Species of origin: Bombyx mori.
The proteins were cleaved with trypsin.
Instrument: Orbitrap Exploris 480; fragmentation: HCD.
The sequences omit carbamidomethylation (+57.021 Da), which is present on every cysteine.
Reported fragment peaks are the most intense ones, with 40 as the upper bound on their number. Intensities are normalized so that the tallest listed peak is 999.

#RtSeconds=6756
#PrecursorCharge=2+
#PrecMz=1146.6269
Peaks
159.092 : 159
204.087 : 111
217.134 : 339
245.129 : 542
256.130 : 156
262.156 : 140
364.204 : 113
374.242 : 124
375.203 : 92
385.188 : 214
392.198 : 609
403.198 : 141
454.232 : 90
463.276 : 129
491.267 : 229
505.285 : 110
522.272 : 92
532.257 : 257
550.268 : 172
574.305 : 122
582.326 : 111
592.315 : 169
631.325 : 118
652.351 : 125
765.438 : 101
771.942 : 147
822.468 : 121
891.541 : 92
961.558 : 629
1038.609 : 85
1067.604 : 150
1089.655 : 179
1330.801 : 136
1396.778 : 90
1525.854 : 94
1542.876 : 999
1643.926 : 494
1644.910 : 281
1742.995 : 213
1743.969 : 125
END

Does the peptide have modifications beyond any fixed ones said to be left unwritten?
No, nothing to report.

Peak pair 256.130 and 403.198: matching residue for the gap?
It works out to 147.068, which fits phenylalanine (F) (residue mass 147.068).

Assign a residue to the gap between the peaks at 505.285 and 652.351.
The step is 147.066; phenylalanine (F) has residue mass 147.068 and matches it.

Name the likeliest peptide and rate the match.
SAPFFVTPDLQKPVLFMNIK (99%)

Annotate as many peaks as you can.
374.242 (y3); 505.285 (y4); 652.351 (y5); 765.438 (y6); 961.558 (y8); 1089.655 (y9); 1330.801 (y11); 1542.876 (y13); 771.942 (y13++); 1643.926 (y14); 822.468 (y14++); 1742.995 (y15); 1067.604 (y18++); 256.130 (b3); 403.198 (b4); 550.268 (b5); 1525.854 (y13-NH3); 385.188 (b4-H2O); 532.257 (b5-H2O); 631.325 (b6-H2O); 375.203 (a4); 522.272 (a5); 217.134 (internal-PF-CO); 245.129 (internal-PF); 392.198 (internal-PFF); 454.232 (internal-PDLQ); 491.267 (internal-PFFV); 582.326 (internal-PDLQK); 592.315 (internal-PFFVT)